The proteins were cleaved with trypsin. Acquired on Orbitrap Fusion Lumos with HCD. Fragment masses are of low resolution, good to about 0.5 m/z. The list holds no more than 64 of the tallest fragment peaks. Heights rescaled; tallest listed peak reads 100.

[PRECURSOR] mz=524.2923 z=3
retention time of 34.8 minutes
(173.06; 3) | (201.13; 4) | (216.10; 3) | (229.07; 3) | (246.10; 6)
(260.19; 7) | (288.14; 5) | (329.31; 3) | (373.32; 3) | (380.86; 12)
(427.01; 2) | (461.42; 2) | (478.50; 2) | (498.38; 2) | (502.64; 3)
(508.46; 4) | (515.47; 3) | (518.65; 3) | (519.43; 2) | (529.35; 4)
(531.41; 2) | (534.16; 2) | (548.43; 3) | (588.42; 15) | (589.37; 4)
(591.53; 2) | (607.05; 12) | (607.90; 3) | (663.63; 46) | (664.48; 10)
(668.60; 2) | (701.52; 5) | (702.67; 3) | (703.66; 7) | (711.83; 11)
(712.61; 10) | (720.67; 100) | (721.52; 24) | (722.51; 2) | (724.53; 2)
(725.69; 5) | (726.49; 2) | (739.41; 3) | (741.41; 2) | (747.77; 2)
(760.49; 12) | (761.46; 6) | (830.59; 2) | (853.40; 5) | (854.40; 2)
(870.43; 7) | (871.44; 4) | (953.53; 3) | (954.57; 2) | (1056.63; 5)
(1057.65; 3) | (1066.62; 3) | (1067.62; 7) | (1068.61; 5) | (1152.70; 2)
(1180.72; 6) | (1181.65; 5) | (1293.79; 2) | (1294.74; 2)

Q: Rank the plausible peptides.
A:
#1 MNLRPEEISQIIK (prob. 99%)

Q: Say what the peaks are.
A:
  229.07 b2-NH3
  246.10 b2
  260.19 y2
  373.32 y3
  588.42 y5
  589.37 y5 13C
  607.05 y10(2+)
  663.63 y11(2+)
  701.52 y6
  711.83 y12-NH3(2+) or y12-H2O(2+)
  720.67 y12(2+)
  741.41 b6
  830.59 y7
  853.40 b7-NH3
  854.40 b7-NH3 13C
  870.43 b7
  871.44 b7 13C
  1056.63 y9
  1057.65 y9 13C